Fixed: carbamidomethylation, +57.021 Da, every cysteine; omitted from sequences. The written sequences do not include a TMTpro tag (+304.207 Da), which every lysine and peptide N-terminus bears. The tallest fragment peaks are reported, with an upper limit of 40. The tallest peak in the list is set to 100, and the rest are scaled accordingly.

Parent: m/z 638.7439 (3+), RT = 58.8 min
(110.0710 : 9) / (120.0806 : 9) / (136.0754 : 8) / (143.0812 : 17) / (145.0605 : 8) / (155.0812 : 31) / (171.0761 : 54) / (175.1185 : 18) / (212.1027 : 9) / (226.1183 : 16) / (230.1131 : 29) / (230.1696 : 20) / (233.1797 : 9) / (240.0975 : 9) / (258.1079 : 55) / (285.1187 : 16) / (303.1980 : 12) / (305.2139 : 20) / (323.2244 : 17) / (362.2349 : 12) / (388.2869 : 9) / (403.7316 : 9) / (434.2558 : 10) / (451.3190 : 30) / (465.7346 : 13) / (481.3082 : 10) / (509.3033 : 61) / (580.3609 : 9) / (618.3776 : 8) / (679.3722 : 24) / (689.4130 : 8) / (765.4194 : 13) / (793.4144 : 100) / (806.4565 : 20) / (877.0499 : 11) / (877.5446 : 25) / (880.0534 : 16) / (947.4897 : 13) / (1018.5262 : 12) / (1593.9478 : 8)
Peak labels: y(1) +K at 451.3190 | b(1) +E at 434.2558 | b(3) +LA at 618.3776 | b(4) +A at 689.4130 | cleaved tag at 305.2139
Ranking:
* ELAAQTIKK [good]
Elemental formula: C68[13C]21H155N15[15N]6O23
Calculated mass: 1913.2131 Da
Explained intensity: 10%
Cleavages seen: 4 of 8
From protein: Inter-alpha-trypsin inhibitor heavy chain H1 (ITIH1, P19827)
Species: Homo sapiens
Order not shown by the fragments: L2-A3, Q5-K8

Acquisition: Organism of origin: Homo sapiens. The digesting enzyme was trypsin. The spectra come from Orbitrap Exploris 480, and fragmentation was by HCD.